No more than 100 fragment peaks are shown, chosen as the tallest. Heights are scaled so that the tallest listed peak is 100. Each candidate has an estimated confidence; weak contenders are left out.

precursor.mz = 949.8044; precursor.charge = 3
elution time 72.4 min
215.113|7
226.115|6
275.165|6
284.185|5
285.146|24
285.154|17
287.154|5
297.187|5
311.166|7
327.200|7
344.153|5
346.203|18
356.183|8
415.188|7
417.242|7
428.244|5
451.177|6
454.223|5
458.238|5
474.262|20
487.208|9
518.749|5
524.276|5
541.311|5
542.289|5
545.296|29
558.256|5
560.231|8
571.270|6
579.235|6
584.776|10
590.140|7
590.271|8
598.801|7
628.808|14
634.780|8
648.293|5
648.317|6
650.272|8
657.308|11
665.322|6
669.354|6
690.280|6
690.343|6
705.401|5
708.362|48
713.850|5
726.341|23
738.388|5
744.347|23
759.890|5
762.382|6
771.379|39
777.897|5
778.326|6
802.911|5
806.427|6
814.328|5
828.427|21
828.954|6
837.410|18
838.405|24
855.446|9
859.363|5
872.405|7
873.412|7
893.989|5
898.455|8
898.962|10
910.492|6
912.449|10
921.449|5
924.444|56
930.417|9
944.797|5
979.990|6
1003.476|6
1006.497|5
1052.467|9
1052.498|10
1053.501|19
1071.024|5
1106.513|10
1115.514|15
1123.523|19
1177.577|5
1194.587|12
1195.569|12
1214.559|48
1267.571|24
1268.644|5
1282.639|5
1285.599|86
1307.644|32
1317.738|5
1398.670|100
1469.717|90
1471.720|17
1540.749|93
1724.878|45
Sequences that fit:
- NVAASDSVQENVALAALAAQSEYAQAQK 99%
Mods: none; Formula: C120H195N35O45; Share of listed intensity explained: 61%; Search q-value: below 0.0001; Observed mass: 2846.391 Da
Marked peaks: y2 = 275.165; b3 = 285.154; internal-ALAA = 327.200; y3 = 346.203; b4 = 356.183; internal-SEYA = 451.177; y4 = 474.262; y5 = 545.296; b6 = 558.256; y6 = 708.362; b8-H2O = 726.341; b8 = 744.347; y7 = 837.410; b9 = 872.405; b9 13C = 873.412; y8 = 924.444; y19-NH3++ = 979.990; y9 = 1052.498; y10-NH3 = 1106.513; b11 = 1115.514; y10 = 1123.523; y11 = 1194.587; b12 = 1214.559; b13-H2O = 1267.571; b13 = 1285.599; y12 = 1307.644; b14 = 1398.670; b15 = 1469.717; b16 = 1540.749; b18 = 1724.878

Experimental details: Enzymatic digestion was performed using trypsin.